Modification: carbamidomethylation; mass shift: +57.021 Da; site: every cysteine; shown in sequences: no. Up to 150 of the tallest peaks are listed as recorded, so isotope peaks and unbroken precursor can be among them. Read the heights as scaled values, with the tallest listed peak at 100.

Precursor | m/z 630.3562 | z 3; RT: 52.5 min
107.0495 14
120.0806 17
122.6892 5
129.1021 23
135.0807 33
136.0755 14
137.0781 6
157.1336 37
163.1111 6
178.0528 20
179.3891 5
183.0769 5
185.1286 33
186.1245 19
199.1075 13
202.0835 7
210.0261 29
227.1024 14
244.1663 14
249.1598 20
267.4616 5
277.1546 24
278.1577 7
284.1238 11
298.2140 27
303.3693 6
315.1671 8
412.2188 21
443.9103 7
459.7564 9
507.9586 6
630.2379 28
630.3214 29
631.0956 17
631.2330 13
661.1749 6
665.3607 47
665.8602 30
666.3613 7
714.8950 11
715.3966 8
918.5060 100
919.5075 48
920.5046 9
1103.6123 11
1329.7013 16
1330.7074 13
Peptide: AILYVPEGKPGLFELSR (90%)
Mods: none | Monoisotopic mass: 1888.0458 Da | Precursor mass error: +0.5 ppm | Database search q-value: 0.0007 | Measured neutral mass: 1888.047 Da | Order not shown by the fragments: A1-I2, P6-E7, G8-K9, P10-R17
Interpreted peaks: 918.5060 y8+, 919.5075 y8+ isotope, 665.3607 y12++, 157.1336 a2+, 185.1286 b2+, 665.8602 y12++ isotope, 298.2140 b3+, 277.1546 int(LY), 412.2188 int(PEGK), 249.1598 int(LY-CO), 186.1245 int(GK), 120.0806 Imm-F, 1329.7013 y12+, 227.1024 int(PE), 136.0755 Imm-Y, 199.1075 int(PE-CO), 1330.7074 y12+ isotope, 284.1238 int(PEG), 714.8950 y13++, 1103.6123 y10+, 459.7564 y8++, 920.5046 y8+ 2nd isotope, 715.3966 y13++ isotope, 315.1671 int(EGK), 666.3613 y12++ 2nd isotope, 278.1577 int(LY) isotope

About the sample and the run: The peptides result from digestion with trypsin. Tandem mass spectra were obtained on Q Exactive by means of HCD fragmentation.